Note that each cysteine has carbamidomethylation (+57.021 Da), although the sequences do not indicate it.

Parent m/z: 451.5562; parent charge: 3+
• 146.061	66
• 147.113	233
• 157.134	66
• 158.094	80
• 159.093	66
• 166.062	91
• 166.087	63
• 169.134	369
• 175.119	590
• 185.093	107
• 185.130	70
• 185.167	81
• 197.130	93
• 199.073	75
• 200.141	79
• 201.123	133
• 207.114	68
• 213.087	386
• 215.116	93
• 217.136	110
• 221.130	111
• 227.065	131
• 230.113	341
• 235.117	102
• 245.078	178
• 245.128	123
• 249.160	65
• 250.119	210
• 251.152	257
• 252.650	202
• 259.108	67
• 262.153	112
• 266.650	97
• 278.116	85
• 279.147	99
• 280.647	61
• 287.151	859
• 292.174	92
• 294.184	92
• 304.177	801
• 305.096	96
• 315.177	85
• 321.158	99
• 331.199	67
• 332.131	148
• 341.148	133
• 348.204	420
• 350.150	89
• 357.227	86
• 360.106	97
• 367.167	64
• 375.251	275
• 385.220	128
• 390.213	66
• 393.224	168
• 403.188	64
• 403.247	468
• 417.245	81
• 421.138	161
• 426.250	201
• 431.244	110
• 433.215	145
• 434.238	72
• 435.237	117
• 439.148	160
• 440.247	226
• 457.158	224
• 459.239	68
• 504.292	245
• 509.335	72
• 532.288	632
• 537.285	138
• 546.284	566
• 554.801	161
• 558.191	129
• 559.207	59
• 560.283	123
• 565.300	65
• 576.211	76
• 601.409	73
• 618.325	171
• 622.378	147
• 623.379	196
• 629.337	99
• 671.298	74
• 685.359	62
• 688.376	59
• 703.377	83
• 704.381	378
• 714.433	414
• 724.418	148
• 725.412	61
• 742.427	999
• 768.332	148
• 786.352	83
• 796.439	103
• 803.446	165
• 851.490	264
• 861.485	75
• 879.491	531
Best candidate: HLPSPPKCCTR, probable, 90%
Modifications: only the fixed ones | Molecular formula: C56H93N19O16S2 | Monoisotopic mass: 1351.6489 Da | Bonds covered: 7 of 10 | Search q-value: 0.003 | Observed mass: 1351.647 Da | Order not shown by the fragments: H1-L2, K7-C8, C9-T10
Fragment matches: 158.094: y1-NH3 | 175.119: y1 | 251.152: b2 | 266.650: b5 2+ | 315.177: b6 2+ | 348.204: b3 | 435.237: b4 | 459.239: b8 2+ | 504.292: a5 | 532.288: b5 | 629.337: b6

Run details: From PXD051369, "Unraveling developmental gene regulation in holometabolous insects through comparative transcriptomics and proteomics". Organism(s): Bombyx mori. Conditions of this sample: material: whole animal; time: egg, freshly laid (white); stage: egg. The digesting enzyme was trypsin. Instrument used: Orbitrap Exploris 480. Fragmentation used: HCD.